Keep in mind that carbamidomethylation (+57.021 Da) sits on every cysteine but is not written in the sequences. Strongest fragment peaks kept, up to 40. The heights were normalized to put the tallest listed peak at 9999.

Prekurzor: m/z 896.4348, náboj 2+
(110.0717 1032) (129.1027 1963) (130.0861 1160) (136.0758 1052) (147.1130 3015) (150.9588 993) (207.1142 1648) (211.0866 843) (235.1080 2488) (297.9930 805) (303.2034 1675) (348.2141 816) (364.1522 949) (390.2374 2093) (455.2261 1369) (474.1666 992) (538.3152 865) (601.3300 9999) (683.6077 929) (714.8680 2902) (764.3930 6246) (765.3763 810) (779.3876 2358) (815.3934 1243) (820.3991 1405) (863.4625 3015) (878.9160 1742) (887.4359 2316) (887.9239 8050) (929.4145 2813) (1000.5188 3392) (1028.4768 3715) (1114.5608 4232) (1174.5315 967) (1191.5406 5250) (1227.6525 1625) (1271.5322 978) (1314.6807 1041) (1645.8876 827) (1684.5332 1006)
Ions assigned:
y1 +K	147.1130
y3 +GV	303.2034
y4 +S	390.2374
y6 +PN	601.3300
y7 +Y	764.3930
y8 +V	863.4625
y9 +H	1000.5188
y10 +N	1114.5608
y11 +L	1227.6525
y12 +S	1314.6807
y13++ +N	714.8680
y14++ +E	779.3876
b2 +YA	235.1080
b3 +E	364.1522
b8	929.4145
b9 +V	1028.4768
b10 +Y	1191.5406
y1-H2O	129.1027
y1-NH3	130.0861
b10-NH3	1174.5315
a2	207.1142
prec-H2O++	887.4359
prec-NH3++	887.9239
internal PNSGV	455.2261
imm H	110.0717
imm Y	136.0758
Candidate: YAENSLNHVYPNSGVK (confidence 99%)
Mods: none
Formula: C79H118N22O26
Theoretical neutral mass: 1790.8588 Da
Precursor error: -2.1 ppm
Bonds covered: 12 of 15
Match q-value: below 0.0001
From protein: phosphoenolpyruvate carboxylase (MARPO_0030s0078, A0A2R6X8A9)
Species: Marchantia polymorpha
Measured neutral mass: 1790.855 Da
Order not fixed by the main ion series: Y1-A2, P11-N12, G14-V15

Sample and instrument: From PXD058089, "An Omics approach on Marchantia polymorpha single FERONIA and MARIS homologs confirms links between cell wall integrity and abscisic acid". Sample: Marchantia polymorpha. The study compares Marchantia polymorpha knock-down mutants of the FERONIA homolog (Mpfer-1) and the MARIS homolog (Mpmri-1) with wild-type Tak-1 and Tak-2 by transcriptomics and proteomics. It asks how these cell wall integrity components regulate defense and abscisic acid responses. Sample conditions: run type: fraction series; material: thallus with rhizoids; pooled conditions: Tak-1, Tak-2, Mpfer-1, Mpmri-1; extract: strong cation exchange fractionation; fraction: SCX fraction 8. The enzyme used for digestion was trypsin. Spectra from Q Exactive Plus, fragmentation method HCD.